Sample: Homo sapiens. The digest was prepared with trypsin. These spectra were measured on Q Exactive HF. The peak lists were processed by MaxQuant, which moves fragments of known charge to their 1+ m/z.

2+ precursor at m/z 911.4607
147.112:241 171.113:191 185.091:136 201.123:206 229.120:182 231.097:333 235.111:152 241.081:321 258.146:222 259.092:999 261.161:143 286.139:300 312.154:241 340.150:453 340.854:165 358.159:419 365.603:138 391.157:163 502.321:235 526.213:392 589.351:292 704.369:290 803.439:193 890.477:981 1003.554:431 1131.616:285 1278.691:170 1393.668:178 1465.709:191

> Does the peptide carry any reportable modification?
No modification to report.

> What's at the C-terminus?
K, lysine.

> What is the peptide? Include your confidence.
EEVADFQLSVDSLLEK (confident)

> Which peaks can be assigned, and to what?
- 259.092: b2
- 890.477: y8
- 340.150: b3-H2O
- 1003.554: y9
- 358.159: b3
- 526.213: b5-H2O
- 231.097: a2
- 241.081: b2-H2O
- 286.139: internal VAD
- 589.351: y5
- 704.369: y6
- 1131.616: y10
- 147.112: y1
- 502.321: y4
- 258.146: y2-H2O
- 201.123: internal LS
- 803.439: y7
- 171.113: internal VA
- 1278.691: y11
- 391.157: internal DFQ